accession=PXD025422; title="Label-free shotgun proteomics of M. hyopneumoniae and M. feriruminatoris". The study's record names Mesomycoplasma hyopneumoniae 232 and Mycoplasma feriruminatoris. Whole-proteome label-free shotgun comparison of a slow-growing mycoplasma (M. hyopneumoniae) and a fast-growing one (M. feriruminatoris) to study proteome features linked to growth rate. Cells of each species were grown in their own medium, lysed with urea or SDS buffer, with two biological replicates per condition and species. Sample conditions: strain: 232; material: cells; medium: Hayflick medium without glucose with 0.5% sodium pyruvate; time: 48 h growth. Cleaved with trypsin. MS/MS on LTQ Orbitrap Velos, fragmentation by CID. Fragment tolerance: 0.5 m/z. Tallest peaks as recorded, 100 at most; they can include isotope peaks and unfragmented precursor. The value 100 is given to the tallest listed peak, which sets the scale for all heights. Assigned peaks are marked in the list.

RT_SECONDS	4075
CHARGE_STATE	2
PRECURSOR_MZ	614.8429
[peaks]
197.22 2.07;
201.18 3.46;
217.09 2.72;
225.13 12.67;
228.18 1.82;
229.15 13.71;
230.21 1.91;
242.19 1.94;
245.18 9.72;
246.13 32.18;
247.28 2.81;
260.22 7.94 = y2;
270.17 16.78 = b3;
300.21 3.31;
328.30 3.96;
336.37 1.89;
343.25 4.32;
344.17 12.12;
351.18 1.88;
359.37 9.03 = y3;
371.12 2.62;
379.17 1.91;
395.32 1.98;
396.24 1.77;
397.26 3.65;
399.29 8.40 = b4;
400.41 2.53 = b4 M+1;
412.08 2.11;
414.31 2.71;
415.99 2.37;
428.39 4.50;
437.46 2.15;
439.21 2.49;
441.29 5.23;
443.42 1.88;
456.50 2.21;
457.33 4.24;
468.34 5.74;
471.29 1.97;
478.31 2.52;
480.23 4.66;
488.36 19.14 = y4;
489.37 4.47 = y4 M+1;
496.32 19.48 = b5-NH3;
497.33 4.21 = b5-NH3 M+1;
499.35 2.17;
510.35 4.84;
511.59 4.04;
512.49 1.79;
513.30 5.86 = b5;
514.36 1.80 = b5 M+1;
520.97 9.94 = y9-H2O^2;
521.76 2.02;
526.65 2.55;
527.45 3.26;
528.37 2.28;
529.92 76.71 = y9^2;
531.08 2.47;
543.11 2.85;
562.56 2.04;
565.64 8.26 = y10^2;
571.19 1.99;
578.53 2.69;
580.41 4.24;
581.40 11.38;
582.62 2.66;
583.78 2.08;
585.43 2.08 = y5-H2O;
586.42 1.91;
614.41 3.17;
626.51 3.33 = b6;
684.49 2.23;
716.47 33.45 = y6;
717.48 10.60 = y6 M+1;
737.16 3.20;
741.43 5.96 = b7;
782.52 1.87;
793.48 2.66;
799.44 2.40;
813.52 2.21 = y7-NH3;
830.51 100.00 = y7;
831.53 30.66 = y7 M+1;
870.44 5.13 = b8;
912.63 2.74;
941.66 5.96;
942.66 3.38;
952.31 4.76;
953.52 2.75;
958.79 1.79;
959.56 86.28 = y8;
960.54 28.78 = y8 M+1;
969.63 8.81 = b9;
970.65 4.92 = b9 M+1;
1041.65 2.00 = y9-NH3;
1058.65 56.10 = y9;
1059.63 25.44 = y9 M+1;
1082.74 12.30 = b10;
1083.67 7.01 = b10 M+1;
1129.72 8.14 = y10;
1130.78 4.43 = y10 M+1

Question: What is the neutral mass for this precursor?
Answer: The expression (m/z − 1.00728) × 2 evaluates to 1227.671 Da.

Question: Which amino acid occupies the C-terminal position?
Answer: K, lysine.

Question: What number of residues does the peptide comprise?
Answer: 11 residues long.

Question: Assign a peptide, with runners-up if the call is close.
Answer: VAVENIDEVIK (0.99)